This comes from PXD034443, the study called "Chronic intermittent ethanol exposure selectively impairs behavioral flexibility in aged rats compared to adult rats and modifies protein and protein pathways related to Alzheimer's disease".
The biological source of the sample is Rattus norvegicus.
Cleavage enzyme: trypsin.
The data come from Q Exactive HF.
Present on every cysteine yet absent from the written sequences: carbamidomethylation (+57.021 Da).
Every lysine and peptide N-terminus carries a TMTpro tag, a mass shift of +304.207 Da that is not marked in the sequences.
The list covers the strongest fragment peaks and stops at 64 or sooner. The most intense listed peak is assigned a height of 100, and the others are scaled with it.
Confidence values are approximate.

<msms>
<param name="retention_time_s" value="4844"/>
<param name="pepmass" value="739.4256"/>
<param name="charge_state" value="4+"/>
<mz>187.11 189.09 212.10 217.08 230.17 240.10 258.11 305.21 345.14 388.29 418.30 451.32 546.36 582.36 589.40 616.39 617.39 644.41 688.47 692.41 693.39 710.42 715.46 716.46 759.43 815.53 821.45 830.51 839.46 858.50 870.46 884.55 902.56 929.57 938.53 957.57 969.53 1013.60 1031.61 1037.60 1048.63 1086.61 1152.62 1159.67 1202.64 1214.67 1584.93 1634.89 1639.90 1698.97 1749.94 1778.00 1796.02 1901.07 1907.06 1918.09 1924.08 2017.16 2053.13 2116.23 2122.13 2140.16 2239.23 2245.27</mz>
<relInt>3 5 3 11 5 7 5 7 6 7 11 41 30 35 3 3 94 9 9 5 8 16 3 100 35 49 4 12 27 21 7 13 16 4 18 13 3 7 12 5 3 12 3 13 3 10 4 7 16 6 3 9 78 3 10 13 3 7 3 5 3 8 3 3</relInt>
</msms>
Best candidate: LQAVVSEQPNKDVVEQMK - 99%
Modifications: only the fixed ones
Elemental formula: C111[13C]21H223N27[15N]6O39S
Monoisotopic mass: 2953.6728 Da
Matched intensity: 89%
Backbone bonds with an ion: 17 of 17
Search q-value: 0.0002
Protein match: Kinectin 1 (Ktn1, A0A8I6A4W2)
Protein positions: 719-736
Taxon: Rattus norvegicus
Precursor neutral mass: 2953.673 Da
Ions assigned: 187.11 int VS; 189.09 int SE-CO; 212.10 int PN; 217.08 int SE; 240.10 int EQ-H2O; 258.11 int EQ; 305.21 intact tag; 345.14 int SEQ; 418.30 b1; 451.32 y1; 546.36 b2; 582.36 y2; 589.40 a3; 617.39 b3; 644.41 int PNK; 688.47 a4; 692.41 y3-H2O; 693.39 y3-NH3; 710.42 y3; 716.46 b4; 759.43 int PNKD; 815.53 b5; 821.45 y4-H2O; 839.46 y4; 858.50 int PNKDV; 884.55 b6-H2O; 902.56 b6; 938.53 y5; 957.57 int PNKDVV; 1013.60 b7-H2O; 1031.61 b7; 1037.60 y6; 1152.62 y7; 1159.67 b8; 1584.93 y8; 1698.97 y9; 1778.00 y10-H2O; 1796.02 y10; 1901.07 b12-NH3; 1907.06 y11-NH3; 1918.09 b12; 1924.08 y11; 2017.16 b13; 2053.13 y12; 2116.23 b14; 2122.13 y13-H2O; 2140.16 y13; 2239.23 y14; 2245.27 b15